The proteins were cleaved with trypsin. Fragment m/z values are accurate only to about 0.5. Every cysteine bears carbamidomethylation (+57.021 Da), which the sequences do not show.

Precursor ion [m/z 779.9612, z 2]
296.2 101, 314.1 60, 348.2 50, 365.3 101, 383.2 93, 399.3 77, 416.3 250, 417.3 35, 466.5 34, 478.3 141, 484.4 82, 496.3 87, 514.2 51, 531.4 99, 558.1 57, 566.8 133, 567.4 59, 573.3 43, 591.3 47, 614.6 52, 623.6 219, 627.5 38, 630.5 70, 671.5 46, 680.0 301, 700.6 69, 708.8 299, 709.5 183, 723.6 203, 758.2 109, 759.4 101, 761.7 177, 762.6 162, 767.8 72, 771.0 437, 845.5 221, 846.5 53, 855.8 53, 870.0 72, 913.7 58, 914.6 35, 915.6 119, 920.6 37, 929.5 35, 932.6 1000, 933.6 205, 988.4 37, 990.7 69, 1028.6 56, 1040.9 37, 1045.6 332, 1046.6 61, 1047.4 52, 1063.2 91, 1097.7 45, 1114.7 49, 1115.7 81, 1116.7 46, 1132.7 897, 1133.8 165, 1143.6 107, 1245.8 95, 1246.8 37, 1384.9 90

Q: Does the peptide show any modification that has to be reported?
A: No.

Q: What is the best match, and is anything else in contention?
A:
* ISLISISNTVDKIR (confidence 0.99)

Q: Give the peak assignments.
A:
296.2,b(3)-H2O
314.1,b(3)
416.3,y(3)
417.3,y(3) 13C
496.3,b(5)-H2O
531.4,y(4)
566.8,y(10)^2
623.6,y(11)^2
627.5,b(6)
630.5,y(5)
680.0,y(12)^2
723.6,y(13)^2
771.0,parent-H2O^2
845.5,y(7)
846.5,y(7) 13C
915.6,y(8)-NH3
929.5,b(9)
932.6,y(8)
933.6,y(8) 13C
1045.6,y(9)
1046.6,y(9) 13C
1114.7,y(10)-H2O
1115.7,y(10)-NH3 or a(11)
1132.7,y(10)
1133.8,y(10) 13C
1143.6,b(11)
1245.8,y(11)
1246.8,y(11) 13C
1384.9,b(13)

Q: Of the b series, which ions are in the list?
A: b3, b6, b9, b11 and b13.

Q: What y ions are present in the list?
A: y3, y4, y5, y7, y8, y9, y10, y11, y12 and y13.